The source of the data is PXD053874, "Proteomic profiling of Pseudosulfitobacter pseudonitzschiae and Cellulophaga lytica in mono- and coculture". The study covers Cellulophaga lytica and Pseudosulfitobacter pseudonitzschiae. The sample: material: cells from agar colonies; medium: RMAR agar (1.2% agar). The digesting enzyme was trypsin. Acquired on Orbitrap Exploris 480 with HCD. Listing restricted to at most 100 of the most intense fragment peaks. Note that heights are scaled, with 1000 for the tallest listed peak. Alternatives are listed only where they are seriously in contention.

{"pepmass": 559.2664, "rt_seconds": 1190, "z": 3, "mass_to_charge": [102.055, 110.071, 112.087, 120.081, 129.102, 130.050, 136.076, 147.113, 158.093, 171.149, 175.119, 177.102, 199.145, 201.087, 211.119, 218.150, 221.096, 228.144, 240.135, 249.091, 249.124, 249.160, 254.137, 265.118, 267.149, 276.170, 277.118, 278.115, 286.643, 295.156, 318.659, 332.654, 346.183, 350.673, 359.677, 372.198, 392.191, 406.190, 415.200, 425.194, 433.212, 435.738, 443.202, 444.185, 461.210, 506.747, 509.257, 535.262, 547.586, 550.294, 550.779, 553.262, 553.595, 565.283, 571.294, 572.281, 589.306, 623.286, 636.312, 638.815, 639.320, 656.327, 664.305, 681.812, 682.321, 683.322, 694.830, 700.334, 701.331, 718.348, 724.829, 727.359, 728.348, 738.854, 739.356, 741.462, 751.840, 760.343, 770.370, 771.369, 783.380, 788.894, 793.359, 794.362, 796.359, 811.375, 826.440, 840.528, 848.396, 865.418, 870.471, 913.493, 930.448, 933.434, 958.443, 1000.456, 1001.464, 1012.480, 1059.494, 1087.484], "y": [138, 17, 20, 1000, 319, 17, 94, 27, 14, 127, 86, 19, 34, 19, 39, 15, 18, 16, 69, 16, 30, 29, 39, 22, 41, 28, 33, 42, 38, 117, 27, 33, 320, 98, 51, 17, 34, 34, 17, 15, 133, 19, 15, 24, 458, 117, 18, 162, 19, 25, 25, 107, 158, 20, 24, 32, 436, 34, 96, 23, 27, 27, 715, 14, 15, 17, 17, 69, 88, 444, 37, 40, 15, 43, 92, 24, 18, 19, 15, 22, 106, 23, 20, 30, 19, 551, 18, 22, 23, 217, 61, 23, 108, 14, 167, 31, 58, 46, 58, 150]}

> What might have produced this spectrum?
ARSGYEFFEKDGNR
Confidence: 99%

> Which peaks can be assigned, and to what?
imm F: 120.081
b6: 664.305
b7: 811.375
y4: 461.210
y6: 718.348
y5: 589.306
y3: 346.183
y7: 865.418
b8: 958.443
b5: 535.262
precursor-NH3^3+: 553.595
b9: 1087.484
imm E: 102.055
y7^2+: 433.212
y8^2+: 506.747
y5^2+: 295.156
a8: 930.448
precursor-H2O^3+: 553.262
a7: 783.380
y6-H2O^2+: 350.673
a6: 636.312
imm Y: 136.076
y1: 175.119
y6-H2O: 700.334
a9: 1059.494
y6^2+: 359.677
y8: 1012.480
b2-NH3: 211.119
y5-NH3^2+: 286.643
y12^2+: 724.829
b7^2+: 406.190
b6^2+: 332.654
int. EF: 277.118
y5-NH3: 572.281
int. EF-CO: 249.124
y5-H2O: 571.294
y4-NH3: 444.185
y7-NH3: 848.396
imm R-NH3: 112.087
b7-H2O: 793.359
b4: 372.198
b2: 228.144
y4-H2O: 443.202
b3^2+: 158.093

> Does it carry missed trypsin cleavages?
Count: 2. Location: after R2 and K10.

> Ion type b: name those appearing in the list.
b2, b3, b4, b5, b6, b7, b8 and b9.

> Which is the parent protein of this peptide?
Putative aminopeptidase (Celly_0601, F0RAP3, Cellulophaga lytica), residues 201 to 214.

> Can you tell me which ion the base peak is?
m/z 120.081 corresponds to imm F, i.e. the immonium ion of phenylalanine.